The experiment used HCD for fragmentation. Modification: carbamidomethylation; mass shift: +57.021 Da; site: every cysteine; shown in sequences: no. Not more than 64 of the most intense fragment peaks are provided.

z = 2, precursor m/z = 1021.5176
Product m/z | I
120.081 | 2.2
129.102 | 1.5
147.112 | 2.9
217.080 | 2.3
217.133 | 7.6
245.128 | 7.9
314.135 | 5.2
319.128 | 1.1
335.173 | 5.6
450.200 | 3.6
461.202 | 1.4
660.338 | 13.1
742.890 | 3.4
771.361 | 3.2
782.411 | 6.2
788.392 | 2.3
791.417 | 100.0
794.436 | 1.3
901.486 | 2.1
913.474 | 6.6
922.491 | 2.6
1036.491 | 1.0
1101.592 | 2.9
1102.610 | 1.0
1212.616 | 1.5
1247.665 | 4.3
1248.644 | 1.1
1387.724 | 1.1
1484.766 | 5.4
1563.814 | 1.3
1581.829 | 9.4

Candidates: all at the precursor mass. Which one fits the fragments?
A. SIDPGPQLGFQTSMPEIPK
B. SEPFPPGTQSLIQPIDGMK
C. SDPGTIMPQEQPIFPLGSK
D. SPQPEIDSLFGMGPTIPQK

B, peptide SEPFPPGTQSLIQPIDGMK.

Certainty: 99%
Interpreted peaks:
120.08  imm F
129.10  y1-H2O
147.11  y1
217.08  b2
217.13  int. PF-CO
245.13  int. PF
314.14  b3
335.17  y3
450.20  y4
461.20  b4
660.34  y6
742.89  y14++
771.36  y7-NH3
782.41  y15-H2O++
788.39  y7
791.42  y15++
901.49  y8
913.47  y17++
1101.59  y10
1212.62  y11-NH3
1387.72  y13
1484.77  y14
1563.81  y15-H2O
1581.83  y15